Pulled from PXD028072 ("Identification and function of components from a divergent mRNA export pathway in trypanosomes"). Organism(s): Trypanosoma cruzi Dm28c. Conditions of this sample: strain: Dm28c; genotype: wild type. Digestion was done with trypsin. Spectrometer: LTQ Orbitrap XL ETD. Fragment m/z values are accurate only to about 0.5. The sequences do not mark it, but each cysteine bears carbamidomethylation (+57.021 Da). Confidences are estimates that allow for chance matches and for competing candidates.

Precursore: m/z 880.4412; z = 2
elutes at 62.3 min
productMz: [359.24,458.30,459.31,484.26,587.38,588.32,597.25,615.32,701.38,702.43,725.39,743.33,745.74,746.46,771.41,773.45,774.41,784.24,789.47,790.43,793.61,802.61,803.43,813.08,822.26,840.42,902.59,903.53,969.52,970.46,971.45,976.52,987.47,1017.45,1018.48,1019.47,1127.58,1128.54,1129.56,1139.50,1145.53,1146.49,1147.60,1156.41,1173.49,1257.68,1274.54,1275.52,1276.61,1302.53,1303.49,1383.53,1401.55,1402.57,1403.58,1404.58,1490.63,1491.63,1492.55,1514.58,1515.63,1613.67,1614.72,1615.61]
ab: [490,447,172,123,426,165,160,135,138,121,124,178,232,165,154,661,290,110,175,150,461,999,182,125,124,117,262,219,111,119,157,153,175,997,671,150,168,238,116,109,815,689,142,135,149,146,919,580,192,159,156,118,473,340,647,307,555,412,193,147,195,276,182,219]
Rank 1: GVLSEEQDEWEVLVK
Assignment confidence: confident, 99%
Modified residues: none
Elemental formula: C78H122N18O28
Theoretical neutral mass: 1758.8676 Da
Precursor error: +0.1 ppm
Explained intensity: 75%
Backbone bonds with an ion: 13 of 14
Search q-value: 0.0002
Observed mass: 1758.868 Da
Stretches of unproven order: G1-V2
Identified fragments: 802.61 = y13^2+ | 1017.45 = y8 | 1274.54 = y10 | 1145.53 = y9 | 1146.49 = y9 isotope | 1018.48 = y8 isotope | 773.45 = y6 | 1403.58 = y11 | 1275.52 = y10 isotope | 1490.63 = y12 | 359.24 = y3 | 1401.55 = b12 | 458.30 = y4 | 587.38 = y5 | 1491.63 = y12 isotope | 1402.57 = b12 isotope | 1404.58 = y11 isotope | 774.41 = y6 isotope | 1613.67 = b14 | 902.59 = y7 | 1128.54 = y9-NH3 | 745.74 = y12^2+ | 1614.72 = b14 isotope | 743.33 = b7 | 987.47 = b9 | 459.31 = y4 isotope | 588.32 = y5 isotope | 597.25 = b6-H2O | 1302.53 = b11 | 1303.49 = b11 isotope | 1173.49 = b10 | 1514.58 = b13 | 1156.41 = b10-NH3 | 615.32 = b6 | 1383.53 = b12-H2O | 1129.56 = y9-NH3 isotope